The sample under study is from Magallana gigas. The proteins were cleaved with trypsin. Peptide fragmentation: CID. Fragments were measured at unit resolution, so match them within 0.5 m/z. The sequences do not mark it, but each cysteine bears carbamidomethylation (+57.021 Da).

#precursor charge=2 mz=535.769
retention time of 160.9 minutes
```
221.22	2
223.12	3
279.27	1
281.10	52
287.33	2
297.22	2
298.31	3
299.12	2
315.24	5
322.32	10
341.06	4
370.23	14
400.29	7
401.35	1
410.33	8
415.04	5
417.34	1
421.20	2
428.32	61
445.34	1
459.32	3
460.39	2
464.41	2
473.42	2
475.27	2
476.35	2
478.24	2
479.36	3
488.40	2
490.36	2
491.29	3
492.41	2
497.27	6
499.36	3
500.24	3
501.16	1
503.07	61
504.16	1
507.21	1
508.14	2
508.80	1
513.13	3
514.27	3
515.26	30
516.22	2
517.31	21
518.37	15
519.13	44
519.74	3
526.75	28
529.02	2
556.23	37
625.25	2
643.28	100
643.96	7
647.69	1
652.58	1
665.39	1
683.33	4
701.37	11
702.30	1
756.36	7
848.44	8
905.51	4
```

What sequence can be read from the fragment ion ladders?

The precursor at m/z 535.769 with charge 2+ has a neutral mass of 1069.523 Da.

The y ladder begins at 19.018 (water plus a proton) and is read from the C-terminus:
y2 223.12: +204.10 = a gap, perhaps F + G, or G + M(+15.99)
y3 370.23: +147.11 = F
y4 556.23: +186.00 = W
y5 643.28: +87.05 = S
y6 756.36: +113.08 = L/I
Step from the last y ion to MH+: 314.17 = a gap, perhaps K/Q + W

b ladder from the N-terminus, baseline proton = 1.007:
b 315.24: +314.23 = a gap, perhaps K/Q + W
b 428.32: +113.08 = L/I
b 515.26: +86.94 = S
b 701.37: +186.11 = W
b 848.44: +147.07 = F
b 905.51: +57.07 = G
Beyond the last b ion, up to the whole peptide (MH+, less water): 147.01 = F

What the steps support is (314.23 Da)LSWFGF; they leave the rest open. L stands for leucine or isoleucine, which have the same mass.

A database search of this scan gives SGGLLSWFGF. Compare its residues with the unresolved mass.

314.23 Da is SGGL, whose residues add up to 314.159.
Whole peptide: calculated 1069.523 Da, measured 1069.523.

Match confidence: near certain
Peak annotations: y2 = 223.12 | b4-H2O = 297.22 | b4 = 315.24 | y3 = 370.23 | a5 = 400.29 | b5-H2O = 410.33 | b5 = 428.32 | b6-H2O = 497.27 | b6 = 515.26 | b6 isotope = 516.22 | p-H2O 2+ = 526.75 | y4 = 556.23 | y5-H2O = 625.25 | y5 = 643.28 | b7-H2O = 683.33 | b7 = 701.37 | b7 isotope = 702.30 | y6 = 756.36 | b8 = 848.44 | b9 = 905.51